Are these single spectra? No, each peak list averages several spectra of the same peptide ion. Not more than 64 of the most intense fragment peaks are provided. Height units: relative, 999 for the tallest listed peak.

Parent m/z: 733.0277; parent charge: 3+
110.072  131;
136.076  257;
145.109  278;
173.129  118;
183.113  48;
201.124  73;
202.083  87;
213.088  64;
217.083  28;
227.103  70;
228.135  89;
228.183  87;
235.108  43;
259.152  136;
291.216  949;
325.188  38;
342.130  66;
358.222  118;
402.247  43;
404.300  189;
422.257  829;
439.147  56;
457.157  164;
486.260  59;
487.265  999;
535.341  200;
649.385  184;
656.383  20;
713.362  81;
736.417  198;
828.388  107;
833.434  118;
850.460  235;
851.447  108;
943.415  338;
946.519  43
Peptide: [iTRAQ4plex]-NVEPEDDFGSLNSNIMK[iTRAQ4plex] - 0.99
Formula: C88[13C]6H149N23[15N]2O33S | Theoretical neutral mass: 2196.0612 Da | Intensity explained: 83% | Order not shown by the fragments: P4-E5, F8-L11
Interpreted peaks:
- y1, 291.216
- y2, 422.257
- y3, 535.341
- y4, 649.385
- y5, 736.417
- y6, 850.460
- b1, 259.152
- b2, 358.222
- b3, 487.265
- b5, 713.362
- b6, 828.388
- b7, 943.415
- y6-NH3, 833.434
- y7-NH3, 946.519
- int(SL-CO), 173.129
- int(SL-H2O), 183.113
- int(SL), 201.124
- int(NS), 202.083
- int(EP), 227.103
- int(LN), 228.135
- int(PED), 342.130
- int(PEDD), 457.157
- cleaved tag, 145.109

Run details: Sample origin: Plasmodium falciparum. The technique used to fragment the peptides was HCD.